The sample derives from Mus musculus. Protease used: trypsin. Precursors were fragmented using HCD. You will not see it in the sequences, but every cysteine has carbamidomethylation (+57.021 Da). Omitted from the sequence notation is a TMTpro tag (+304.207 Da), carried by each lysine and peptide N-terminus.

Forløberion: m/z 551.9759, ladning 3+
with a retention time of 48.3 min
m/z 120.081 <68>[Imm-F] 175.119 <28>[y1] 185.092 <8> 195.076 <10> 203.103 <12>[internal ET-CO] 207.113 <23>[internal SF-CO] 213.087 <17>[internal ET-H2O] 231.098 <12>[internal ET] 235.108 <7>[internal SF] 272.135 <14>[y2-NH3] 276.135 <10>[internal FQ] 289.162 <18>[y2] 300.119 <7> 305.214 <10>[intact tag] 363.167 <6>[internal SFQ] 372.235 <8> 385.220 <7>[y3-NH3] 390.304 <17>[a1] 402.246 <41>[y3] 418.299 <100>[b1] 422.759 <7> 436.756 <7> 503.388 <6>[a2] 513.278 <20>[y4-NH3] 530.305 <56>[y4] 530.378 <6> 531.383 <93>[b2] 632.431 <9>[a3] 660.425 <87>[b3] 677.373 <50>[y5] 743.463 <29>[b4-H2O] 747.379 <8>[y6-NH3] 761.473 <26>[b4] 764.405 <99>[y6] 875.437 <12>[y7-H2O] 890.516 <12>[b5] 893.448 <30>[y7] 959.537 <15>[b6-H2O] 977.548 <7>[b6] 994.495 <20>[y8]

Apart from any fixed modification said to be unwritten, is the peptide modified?
None.

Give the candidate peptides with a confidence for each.
LLETESFQLNR
Confidence: high

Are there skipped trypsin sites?
No missed cleavages.

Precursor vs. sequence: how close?
m/z calculated: 551.9759. Resulting error: 0.0 ppm.